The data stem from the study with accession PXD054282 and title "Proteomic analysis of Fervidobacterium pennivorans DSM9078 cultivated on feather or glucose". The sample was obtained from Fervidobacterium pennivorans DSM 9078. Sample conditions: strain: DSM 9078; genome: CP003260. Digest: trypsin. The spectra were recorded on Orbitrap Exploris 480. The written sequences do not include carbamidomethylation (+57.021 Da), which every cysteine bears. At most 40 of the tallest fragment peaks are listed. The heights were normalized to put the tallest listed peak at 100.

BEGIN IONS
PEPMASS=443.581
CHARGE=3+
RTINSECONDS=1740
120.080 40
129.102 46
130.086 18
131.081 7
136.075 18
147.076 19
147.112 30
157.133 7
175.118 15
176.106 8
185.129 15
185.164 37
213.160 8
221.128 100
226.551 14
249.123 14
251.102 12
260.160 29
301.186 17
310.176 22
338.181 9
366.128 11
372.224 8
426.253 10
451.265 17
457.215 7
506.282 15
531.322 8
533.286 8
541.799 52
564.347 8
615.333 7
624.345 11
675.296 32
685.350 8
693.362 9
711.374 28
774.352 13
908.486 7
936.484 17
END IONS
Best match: AGEHKELLLYR
Conf.: moderate
Observed mass: 1327.721 Da
Matched peaks: 136.075 imm. Y | 175.118 y1 | 338.181 y2 | 451.265 y3 | 564.347 y4